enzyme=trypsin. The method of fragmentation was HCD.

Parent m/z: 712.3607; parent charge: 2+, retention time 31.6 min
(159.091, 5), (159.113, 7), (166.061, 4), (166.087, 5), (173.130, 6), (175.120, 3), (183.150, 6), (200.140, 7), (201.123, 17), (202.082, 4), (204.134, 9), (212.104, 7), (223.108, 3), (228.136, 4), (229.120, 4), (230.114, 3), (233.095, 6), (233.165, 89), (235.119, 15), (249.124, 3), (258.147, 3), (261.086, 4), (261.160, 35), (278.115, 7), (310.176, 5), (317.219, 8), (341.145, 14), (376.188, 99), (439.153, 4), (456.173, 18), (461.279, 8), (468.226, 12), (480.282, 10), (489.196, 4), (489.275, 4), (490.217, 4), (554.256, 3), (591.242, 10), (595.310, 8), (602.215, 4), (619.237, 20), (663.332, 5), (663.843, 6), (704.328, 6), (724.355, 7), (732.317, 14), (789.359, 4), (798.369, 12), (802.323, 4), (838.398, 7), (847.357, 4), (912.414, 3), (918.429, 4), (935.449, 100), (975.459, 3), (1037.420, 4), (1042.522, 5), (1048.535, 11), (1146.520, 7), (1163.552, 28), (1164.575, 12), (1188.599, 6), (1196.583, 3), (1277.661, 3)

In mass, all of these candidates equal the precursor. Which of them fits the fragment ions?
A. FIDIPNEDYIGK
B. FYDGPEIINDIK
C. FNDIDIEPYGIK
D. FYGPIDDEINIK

Answer: A

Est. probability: 99%
Interpreted peaks: y2 at 204.134 | y3 at 317.219 | y4 at 480.282 | y5 at 595.310 | y6 at 724.355 | y7 at 838.398 | y8 at 935.449 | y8++ at 468.226 | y9 at 1048.535 | y10 at 1163.552 | b2 at 261.160 | b3 at 376.188 | b4 at 489.275 | y8-NH3 at 918.429 | a2 at 233.165 | a4 at 461.279 | int. ID-CO at 201.123 | int. PN at 212.104 | int. ID at 229.120 | int. PNE at 341.145 | int. PNED at 456.173 | int. PNEDY at 619.237 | int. PNEDYI at 732.317